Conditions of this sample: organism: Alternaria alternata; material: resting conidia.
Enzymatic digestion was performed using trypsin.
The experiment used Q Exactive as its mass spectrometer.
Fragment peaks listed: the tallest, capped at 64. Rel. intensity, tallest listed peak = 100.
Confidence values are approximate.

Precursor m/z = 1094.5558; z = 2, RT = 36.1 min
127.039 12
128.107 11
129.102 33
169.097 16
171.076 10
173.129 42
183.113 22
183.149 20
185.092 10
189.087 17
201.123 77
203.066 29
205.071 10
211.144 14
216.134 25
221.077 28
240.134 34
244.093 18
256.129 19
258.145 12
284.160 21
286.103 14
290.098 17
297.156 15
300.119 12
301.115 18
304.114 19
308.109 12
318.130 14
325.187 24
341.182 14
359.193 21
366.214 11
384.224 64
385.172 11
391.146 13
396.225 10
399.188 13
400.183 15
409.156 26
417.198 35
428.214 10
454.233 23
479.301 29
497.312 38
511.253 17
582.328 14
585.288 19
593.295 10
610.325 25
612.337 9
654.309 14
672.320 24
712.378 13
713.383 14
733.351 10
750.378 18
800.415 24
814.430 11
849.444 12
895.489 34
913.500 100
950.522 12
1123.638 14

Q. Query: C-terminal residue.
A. That is serine (S).

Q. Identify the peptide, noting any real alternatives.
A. VTTDPASKIPINEGVGTVTSDS
Assignment confidence: very high
Competing matches: n/a

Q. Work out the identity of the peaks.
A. y2 +DS 221.077, y3 +S 308.109, y4 +T 409.156, b2 +VT 201.123, b4 +TD 417.198, b6 +PA 585.288, b7 +S 672.320, b8 +K 800.415, b9 +I 913.500, b11 +PI 1123.638, b14++ +NEG 712.378, y2-H2O 203.066, y3-H2O 290.098, y4-H2O 391.146, y15-NH3++ 750.378, b2-H2O 183.113, b3-H2O 284.160, b4-H2O 399.188, b7-H2O 654.309, b9-H2O 895.489, a2 173.129, PA internal 169.097, TS-H2O internal 171.076, IP-CO internal 183.149, TS internal 189.087, IP internal 211.144, SK internal 216.134, VGT-H2O internal 240.134, NE internal 244.093, PAS internal 256.129, VGT internal 258.145, TSD-H2O internal 286.103, TTD-H2O internal 300.119, NEG internal 301.115, TSD internal 304.114, TTD internal 318.130, PIN internal 325.187, GTVT internal 359.193, PASK internal 384.224, TDPA internal 385.172, NEGV internal 400.183, PINE internal 454.233, PASKI internal 497.312, PINEG internal 511.253

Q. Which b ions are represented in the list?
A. b2, b4, b6, b7, b8, b9, b11 and b14.